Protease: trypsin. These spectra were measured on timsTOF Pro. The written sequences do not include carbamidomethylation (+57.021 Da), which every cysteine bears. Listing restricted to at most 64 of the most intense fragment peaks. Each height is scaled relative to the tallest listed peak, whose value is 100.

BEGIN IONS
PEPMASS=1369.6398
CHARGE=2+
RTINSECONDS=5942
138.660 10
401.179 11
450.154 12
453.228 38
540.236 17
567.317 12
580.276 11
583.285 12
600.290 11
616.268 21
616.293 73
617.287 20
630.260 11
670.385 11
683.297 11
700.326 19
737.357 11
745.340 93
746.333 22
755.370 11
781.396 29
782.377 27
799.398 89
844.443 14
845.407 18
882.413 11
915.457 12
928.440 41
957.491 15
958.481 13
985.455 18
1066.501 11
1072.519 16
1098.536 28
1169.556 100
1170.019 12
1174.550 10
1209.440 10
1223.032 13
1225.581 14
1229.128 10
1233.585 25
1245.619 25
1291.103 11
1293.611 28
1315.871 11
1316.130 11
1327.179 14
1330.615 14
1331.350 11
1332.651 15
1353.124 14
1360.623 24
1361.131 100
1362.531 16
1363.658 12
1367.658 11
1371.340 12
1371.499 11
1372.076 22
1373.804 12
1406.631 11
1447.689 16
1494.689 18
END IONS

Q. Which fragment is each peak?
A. 401.179: b4, 453.228: y3, 616.293: y4, 683.297: b7-NH3, 700.326: b7, 745.340: y5, 781.396: b8-H2O, 782.377: b8-NH3, 799.398: b8, 928.440: b9, 957.491: y7, 985.455: b10, 1072.519: y8, 1098.536: b11, 1169.556: y20++, 1233.585: y21++, 1245.619: b12, 1332.651: b13, 1360.623: precursor-H2O++, 1361.131: precursor-NH3++, 1406.631: y11

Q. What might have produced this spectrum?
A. ASNQPTTVEGLFSNGYDLVEYFMR
Certainty: very high
Other possibilities: none in contention

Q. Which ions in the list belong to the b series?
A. b4, b7, b8, b9, b10, b11, b12 and b13.

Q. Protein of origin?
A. Ubiquinone biosynthesis protein (XAT740_LOCUS35142, A0A815MC96, Adineta ricciae), residues 304 to 327 (shared; other genes: 1).

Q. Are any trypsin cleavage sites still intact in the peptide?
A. Missed cleavages: none.

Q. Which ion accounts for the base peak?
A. That peak, m/z 1169.556, is y20++: the last 20 residues (PTTVEGLFSNGYDLVEYFMR), charge 2+.